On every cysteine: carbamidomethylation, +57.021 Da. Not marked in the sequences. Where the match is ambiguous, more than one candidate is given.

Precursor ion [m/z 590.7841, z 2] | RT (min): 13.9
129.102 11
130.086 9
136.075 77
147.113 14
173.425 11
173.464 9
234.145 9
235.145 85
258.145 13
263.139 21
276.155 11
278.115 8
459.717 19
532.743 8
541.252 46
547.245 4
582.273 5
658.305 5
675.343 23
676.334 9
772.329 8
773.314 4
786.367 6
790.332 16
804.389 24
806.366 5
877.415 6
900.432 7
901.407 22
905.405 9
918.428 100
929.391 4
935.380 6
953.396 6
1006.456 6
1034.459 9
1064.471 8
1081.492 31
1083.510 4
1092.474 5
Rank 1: VYNENREEK
Assignment confidence: 0.99
Mods: none
Monoisotopic mass: 1179.5520 Da
Matched intensity: 83%
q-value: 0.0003
Taxon: Fusobacterium nucleatum
Fragment ions: y(1)-H2O = 129.10 | y(1)-NH3 = 130.09 | Imm-Y = 136.08 | y(1) = 147.11 | a(2) = 235.15 | y(2)-H2O = 258.15 | b(2) = 263.14 | y(2) = 276.16 | YN internal = 278.12 | y(7)++ = 459.72 | y(8)++ = 541.25 | prec-NH3++ = 582.27 | y(5) = 675.34 | y(6)-H2O = 786.37 | y(6) = 804.39 | a(7) = 877.42 | y(7)-NH3 = 901.41 | b(7) = 905.41 | y(7) = 918.43 | a(8) = 1006.46 | b(8) = 1034.46 | y(8)-NH3 = 1064.47 | y(8) = 1081.49

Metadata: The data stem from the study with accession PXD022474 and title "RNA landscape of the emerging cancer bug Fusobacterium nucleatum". In terms of species, the sample is from Fusobacterium nucleatum subsp. nucleatum ATCC 23726. Conditions of this sample: strain: ATCC 23726. Enzyme used for proteolysis: trypsin. For these measurements the instrument was Orbitrap Fusion and fragmentation was done by HCD.